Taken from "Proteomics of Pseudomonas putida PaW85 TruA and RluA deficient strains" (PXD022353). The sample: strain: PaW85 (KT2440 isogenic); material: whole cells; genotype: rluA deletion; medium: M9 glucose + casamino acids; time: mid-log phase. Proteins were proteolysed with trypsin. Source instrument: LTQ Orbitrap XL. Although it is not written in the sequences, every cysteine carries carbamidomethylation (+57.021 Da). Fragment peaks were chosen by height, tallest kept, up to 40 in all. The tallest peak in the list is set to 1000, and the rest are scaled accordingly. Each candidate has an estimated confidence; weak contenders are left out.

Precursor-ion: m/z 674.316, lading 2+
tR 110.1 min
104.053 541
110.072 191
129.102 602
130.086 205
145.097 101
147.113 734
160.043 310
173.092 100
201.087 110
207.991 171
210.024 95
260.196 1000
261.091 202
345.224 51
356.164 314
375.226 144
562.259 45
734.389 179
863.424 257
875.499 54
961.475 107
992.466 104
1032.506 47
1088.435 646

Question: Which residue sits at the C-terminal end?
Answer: Lysine (K).

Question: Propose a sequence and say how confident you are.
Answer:
1. [-17.0265]-QLMEECAKDIK: 0.99

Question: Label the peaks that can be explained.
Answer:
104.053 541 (Imm-M)
110.072 191 (?)
129.102 602 (y1-H2O)
130.086 205 (y1-NH3)
145.097 101 (?)
147.113 734 (y1)
160.043 310 (?)
173.092 100 (?)
201.087 110 (?)
207.991 171 (?)
210.024 95 (?)
260.196 1000 (y2)
261.091 202 (ME internal)
345.224 51 (?)
356.164 314 (b3)
375.226 144 (y3)
562.259 45 (y9^2+)
734.389 179 (y6)
863.424 257 (y7)
875.499 54 (?)
961.475 107 (?)
992.466 104 (y8)
1032.506 47 (?)
1088.435 646 (b9)